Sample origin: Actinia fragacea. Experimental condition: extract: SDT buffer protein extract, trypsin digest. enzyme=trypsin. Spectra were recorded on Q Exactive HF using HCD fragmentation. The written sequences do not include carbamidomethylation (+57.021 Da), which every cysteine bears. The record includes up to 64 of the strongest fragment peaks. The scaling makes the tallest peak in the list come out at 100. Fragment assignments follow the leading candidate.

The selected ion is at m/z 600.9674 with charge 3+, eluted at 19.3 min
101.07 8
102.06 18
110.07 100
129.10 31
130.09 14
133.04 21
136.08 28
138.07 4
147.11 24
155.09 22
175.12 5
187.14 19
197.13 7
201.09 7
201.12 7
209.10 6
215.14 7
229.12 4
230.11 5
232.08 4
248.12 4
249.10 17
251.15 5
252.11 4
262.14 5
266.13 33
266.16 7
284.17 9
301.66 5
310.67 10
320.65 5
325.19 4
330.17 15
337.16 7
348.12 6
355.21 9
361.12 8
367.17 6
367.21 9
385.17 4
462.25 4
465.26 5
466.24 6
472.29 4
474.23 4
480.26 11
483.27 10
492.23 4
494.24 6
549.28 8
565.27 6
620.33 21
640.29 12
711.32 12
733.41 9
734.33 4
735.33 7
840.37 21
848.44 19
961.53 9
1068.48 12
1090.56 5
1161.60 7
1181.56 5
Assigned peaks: 147.11 -> y1; 284.17 -> y2; 355.21 -> y3; 483.27 -> y4; 620.33 -> y5; 310.67 -> y5++; 733.41 -> y6; 367.21 -> y6++; 848.44 -> y7; 961.53 -> y8; 1090.56 -> y9; 1161.60 -> y10; 266.13 -> b2; 367.17 -> b3; 480.26 -> b4; 640.29 -> b5; 320.65 -> b5++; 711.32 -> b6; 840.37 -> b7; 1068.48 -> b9; 1181.56 -> b10; 129.10 -> y1-H2O; 130.09 -> y1-NH3; 266.16 -> y2-H2O; 465.26 -> y4-H2O; 466.24 -> y4-NH3; 248.12 -> b2-H2O; 249.10 -> b2-NH3; 462.25 -> b4-H2O; 187.14 -> int. TL-CO; 197.13 -> int. TL-H2O; 201.09 -> int. AE; 201.12 -> int. ID-CO; 209.10 -> int. AH; 215.14 -> int. TL; 229.12 -> int. ID; 230.11 -> int. QT; 232.08 -> int. CA; 251.15 -> int. IH; 337.16 -> int. HQA; 361.12 -> int. CAE; 494.24 -> int. DIHQ; 101.07 -> immonium Q; 102.06 -> immonium E; 110.07 -> immonium H; 133.04 -> immonium C(cam)
First choice: HQTLCAEIDIHQAHK, 0.99
Modified residues: only the fixed ones; Calculated mass: 1799.8737 Da; Matched intensity: 81%; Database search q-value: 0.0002; Source protein: Spectrin beta chain (LOC116290061, A0A6P8HCV3); Protein positions: 1573-1587; Measured neutral mass: 1799.880 Da; Residues the ladder does not order: H1-Q2